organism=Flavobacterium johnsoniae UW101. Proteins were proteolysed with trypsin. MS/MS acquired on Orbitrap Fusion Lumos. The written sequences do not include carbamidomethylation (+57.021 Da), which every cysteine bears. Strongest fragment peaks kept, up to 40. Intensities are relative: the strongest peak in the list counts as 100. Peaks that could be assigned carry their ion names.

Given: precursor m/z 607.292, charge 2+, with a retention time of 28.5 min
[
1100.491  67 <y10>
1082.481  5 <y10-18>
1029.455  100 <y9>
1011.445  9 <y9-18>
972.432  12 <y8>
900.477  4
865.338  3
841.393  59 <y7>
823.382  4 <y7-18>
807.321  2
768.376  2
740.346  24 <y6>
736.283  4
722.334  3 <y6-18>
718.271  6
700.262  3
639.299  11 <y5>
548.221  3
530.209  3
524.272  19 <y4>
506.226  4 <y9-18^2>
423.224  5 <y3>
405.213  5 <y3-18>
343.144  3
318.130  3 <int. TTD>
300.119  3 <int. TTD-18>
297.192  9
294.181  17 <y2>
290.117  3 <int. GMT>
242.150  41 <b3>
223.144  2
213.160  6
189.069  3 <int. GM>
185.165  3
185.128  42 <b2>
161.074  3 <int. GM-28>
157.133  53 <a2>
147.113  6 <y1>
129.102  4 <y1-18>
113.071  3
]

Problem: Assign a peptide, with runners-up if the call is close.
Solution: IAGMTTDTEFK (99%)

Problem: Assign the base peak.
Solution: m/z 1029.455: y9, the last 9 residues (GMTTDTEFK), charge 1+.